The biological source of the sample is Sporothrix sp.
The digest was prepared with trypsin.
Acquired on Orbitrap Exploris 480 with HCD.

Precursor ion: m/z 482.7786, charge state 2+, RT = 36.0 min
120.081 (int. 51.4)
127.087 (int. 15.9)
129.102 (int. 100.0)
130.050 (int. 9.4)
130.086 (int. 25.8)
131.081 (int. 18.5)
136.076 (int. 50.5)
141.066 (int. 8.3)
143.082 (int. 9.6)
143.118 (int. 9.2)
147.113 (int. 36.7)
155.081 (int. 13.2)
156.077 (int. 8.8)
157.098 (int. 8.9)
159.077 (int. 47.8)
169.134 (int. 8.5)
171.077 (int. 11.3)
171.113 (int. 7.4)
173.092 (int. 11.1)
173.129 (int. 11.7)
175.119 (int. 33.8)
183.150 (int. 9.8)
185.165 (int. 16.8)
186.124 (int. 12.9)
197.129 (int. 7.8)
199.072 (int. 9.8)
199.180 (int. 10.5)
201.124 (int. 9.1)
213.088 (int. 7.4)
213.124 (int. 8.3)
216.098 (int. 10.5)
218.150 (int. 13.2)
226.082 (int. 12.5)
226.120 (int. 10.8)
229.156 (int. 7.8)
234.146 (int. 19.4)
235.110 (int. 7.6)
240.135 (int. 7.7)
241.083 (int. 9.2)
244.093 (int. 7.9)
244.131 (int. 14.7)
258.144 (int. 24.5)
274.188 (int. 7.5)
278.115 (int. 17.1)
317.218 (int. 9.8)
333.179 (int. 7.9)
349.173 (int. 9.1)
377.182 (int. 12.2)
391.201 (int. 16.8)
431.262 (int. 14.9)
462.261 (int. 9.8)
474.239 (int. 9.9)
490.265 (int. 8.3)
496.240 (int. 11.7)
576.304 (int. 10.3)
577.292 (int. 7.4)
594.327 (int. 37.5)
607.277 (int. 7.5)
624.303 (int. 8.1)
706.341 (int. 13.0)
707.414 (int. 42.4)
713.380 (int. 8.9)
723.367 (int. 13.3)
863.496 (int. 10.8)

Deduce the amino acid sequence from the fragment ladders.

The precursor ion at m/z 482.7786 carries charge 2+, so its neutral mass is 963.543 Da.

y ladder from the C-terminus, baseline water + proton = 19.018:
y1 147.113: +128.095 = K
y2 218.150: +71.037 = A
y3 317.218: +99.068 = V
y4 431.262: +114.044 = N
y5 594.327: +163.065 = Y
y6 707.414: +113.087 = L/I
y(n) 863.496: +156.082 = tentatively R, or G + V, order unknown
Last y ion to whole peptide (MH+): 101.05 = T

The b series goes from the N-terminus, and its starting value is a proton (1.007):
b2 159.077: +158.070 = tentatively A + S, or G + T, order unknown
b3 258.144: +99.067 = V

Across the two ladders, b 159.077 to the complement of y 863.496: 57.02 = G

Sequence matched: TGVIYNVAK (theoretical mass 963.539 Da). Caveat: nothing in these steps tells L from I.

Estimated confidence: very strong
Peak identities: y1 (147.113) | y2 (218.150) | y3 (317.218) | y4 (431.262) | y5 (594.327) | y6 (707.414) | y8 (863.496) | b2 (159.077) | b3 (258.144) | y1-H2O (129.102) | y1-NH3 (130.086) | y2-NH3 (201.124) | b2-H2O (141.066) | b3-H2O (240.135) | a2 (131.081) | internal-YNV (377.182) | internal-IYN (391.201) | internal-VIYN (490.265) | Y immonium (136.076)